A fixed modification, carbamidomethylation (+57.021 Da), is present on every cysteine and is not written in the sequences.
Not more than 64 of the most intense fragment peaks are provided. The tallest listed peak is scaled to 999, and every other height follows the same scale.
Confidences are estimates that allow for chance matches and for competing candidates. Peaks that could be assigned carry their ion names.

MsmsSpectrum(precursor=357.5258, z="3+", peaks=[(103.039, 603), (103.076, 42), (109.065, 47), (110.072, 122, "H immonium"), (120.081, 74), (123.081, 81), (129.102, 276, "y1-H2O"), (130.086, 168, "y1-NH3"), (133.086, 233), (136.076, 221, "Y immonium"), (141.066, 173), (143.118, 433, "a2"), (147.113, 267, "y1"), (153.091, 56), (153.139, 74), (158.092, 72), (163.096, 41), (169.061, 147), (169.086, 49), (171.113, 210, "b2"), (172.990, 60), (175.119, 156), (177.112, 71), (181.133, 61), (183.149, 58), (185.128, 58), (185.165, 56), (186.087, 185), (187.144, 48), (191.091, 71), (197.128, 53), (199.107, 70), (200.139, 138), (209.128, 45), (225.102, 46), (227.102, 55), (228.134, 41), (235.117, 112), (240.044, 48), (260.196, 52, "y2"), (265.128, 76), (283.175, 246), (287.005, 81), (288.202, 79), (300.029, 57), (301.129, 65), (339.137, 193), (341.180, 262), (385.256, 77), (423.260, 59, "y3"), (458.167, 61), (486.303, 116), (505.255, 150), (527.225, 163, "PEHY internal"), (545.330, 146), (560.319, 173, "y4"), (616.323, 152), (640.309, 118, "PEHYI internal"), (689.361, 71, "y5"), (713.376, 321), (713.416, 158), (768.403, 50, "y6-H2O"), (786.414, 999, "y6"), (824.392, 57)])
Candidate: VANPEHYIK, confident
Mods: none | Formula: C49H75N13O14 | Calculated mass: 1069.5556 Da | Error: -0.1 ppm | Backbone bonds with an ion: 7 of 8 | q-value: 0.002 | Protein: Eukaryotic translation initiation factor 4E (EIF4E, P06730) | Protein's organism: Homo sapiens | Precursor neutral mass: 1069.556 Da | Specificity: one end was not made by the enzyme | Residues whose order the peaks leave open: V1-A2

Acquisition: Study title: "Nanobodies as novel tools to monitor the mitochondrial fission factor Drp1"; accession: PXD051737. In terms of species, the sample is from Homo sapiens. The sample: strain: U2OS; material: cell lysate pull-down (bound fraction); extract: nanotrap immunoprecipitation. Protease for the digest: trypsin. Analysis was carried out on Q Exactive HF. Charge deconvolution was applied to those fragments whose charge was readable.